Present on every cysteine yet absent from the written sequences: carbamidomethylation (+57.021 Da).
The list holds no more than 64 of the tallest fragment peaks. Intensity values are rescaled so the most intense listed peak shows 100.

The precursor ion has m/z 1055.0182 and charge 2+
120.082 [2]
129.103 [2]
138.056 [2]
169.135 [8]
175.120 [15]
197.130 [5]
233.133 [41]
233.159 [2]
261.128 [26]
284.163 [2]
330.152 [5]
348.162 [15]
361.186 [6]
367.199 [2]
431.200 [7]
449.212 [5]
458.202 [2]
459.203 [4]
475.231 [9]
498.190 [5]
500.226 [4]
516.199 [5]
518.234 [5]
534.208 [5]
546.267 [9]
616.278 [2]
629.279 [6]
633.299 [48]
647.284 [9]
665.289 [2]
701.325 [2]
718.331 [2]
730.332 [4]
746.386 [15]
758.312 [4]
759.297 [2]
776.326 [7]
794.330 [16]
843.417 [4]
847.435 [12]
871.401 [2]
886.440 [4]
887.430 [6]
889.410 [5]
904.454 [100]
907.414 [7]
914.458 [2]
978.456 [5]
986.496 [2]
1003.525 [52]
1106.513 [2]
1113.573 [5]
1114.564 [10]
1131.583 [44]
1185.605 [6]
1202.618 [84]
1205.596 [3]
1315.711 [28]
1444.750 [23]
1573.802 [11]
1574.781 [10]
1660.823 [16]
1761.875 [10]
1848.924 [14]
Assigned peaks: 175.120 y1 +R, 361.186 y3 +GE, 475.231 y4 +N, 546.267 y5 +A, 633.299 y6 +S, 746.386 y7 +I, 847.435 y8 +T, 904.454 y9 +G, 1003.525 y10 +V, 1131.583 y11 +Q, 1202.618 y12 +A, 1315.711 y13 +I, 1444.750 y14 +E, 1573.802 y15 +E, 1660.823 y16 +S, 1761.875 y17 +T, 1848.924 y18 +S, 261.128 b2 +M(ox)I, 348.162 b3 +S, 449.212 b4 +T, 665.289 b6 +SE, 794.330 b7 +E, 907.414 b8 +I, 978.456 b9 +A, 1106.513 b10 +Q, 1205.596 b11 +V, 458.202 y4-NH3, 616.278 y6-NH3, 886.440 y9-H2O, 887.430 y9-NH3, 986.496 y10-NH3, 1113.573 y11-H2O, 1114.564 y11-NH3, 1185.605 y12-NH3, 197.130 b2-CH4SO, 284.163 b3-CH4SO, 330.152 b3-H2O, 431.200 b4-H2O, 518.234 b5-H2O, 647.284 b6-H2O, 730.332 b7-CH4SO, 776.326 b7-H2O, 843.417 b8-CH4SO, 889.410 b8-H2O, 914.458 b9-CH4SO, 233.133 a2
Matches:
  M(ox)ISTSEEIAQVGTISANGER, 99%
Modified residues: oxidation on M1
Chemical formula: C85H145N25O35S
Precursor mass error: +7.7 ppm
Bond coverage: 17 of 19
Precursor neutral mass: 2108.022 Da

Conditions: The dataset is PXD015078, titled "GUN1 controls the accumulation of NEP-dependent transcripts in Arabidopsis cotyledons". The sample was taken from Arabidopsis thaliana. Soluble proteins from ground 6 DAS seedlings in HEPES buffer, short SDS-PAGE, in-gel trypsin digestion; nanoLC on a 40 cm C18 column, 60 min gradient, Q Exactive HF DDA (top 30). Conditions of this sample: strain: Col-0; genotype: wild type; material: seedlings (cotyledons); treatment: lincomycin; time: 6 days after sowing; extract: soluble protein fraction. Proteolysis: trypsin.